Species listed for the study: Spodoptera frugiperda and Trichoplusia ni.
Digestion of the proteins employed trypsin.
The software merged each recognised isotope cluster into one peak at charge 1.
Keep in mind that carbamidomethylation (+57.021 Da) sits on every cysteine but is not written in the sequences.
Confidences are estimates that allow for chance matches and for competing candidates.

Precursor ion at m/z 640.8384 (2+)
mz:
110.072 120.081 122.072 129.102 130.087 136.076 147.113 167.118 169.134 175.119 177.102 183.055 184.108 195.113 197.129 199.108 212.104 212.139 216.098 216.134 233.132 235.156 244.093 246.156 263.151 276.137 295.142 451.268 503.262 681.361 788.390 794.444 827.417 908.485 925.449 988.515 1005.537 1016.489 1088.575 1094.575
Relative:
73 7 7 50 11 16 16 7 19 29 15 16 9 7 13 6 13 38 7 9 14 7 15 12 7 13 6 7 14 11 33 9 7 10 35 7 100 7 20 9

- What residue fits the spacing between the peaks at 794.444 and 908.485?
  Observed 114.041, residue mass 114.043, matched to asparagine (N).

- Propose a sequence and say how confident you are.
  KM(ox)PNLTEIYR
Certainty: almost certain

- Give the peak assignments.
  136.08 = immonium Y, 175.12 = y1, 212.14 = b2-CH4SO, 276.14 = b2, 451.27 = y3, 681.36 = y5, 794.44 = y6, 908.49 = y7, 988.52 = y8-NH3, 1005.54 = y8, 1088.58 = y9-CH4SO

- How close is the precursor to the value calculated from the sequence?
  Using the theoretical m/z of 640.8370, one obtains an error of +2.2 ppm.

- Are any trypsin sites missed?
  Missed sites: 1, after K1.

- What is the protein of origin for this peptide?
  SFRICE_012868 (SFRICE_012868, A0A2H1X0K5, Spodoptera frugiperda), residues 78 to 87; it is shared, with other genes numbering 1.